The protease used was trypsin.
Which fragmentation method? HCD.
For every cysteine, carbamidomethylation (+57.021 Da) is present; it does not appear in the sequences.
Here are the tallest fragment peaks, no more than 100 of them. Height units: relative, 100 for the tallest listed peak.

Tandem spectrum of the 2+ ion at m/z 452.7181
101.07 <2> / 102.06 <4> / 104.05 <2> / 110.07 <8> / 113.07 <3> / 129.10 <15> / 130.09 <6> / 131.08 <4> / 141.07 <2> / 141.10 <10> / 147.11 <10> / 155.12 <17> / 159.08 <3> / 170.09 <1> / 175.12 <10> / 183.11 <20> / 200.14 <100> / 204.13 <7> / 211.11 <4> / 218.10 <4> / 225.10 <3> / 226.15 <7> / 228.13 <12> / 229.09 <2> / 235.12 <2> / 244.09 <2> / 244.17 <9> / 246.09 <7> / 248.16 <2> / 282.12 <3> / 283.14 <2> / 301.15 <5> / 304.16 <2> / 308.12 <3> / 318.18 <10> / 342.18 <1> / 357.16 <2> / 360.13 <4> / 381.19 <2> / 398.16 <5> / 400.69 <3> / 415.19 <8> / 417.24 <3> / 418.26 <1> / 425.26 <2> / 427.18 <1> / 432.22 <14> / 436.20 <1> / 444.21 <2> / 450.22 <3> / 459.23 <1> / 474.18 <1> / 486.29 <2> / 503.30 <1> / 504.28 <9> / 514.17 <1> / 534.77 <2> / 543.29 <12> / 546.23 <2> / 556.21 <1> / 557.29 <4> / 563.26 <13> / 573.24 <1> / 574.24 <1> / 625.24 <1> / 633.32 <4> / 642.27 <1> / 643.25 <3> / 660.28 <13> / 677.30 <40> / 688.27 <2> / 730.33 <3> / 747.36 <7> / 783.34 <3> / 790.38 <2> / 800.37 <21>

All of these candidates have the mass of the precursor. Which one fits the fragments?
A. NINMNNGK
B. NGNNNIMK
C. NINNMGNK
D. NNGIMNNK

NINMNNGK, option A.

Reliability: near certain, 99%
Peak annotations: [(147.11, "y1"), (204.13, "y2"), (318.18, "y3"), (432.22, "y4"), (563.26, "y5"), (677.30, "y6"), (790.38, "y7"), (228.13, "b2"), (342.18, "b3"), (129.10, "y1-H2O"), (130.09, "y1-NH3"), (301.15, "y3-NH3"), (415.19, "y4-NH3"), (546.23, "y5-NH3"), (660.28, "y6-NH3"), (211.11, "b2-NH3"), (200.14, "a2"), (218.10, "int(NM-CO)"), (229.09, "int(NN)"), (246.09, "int(NM)"), (360.13, "int(NMN)"), (474.18, "int(NMNN)"), (104.05, "Imm-M")]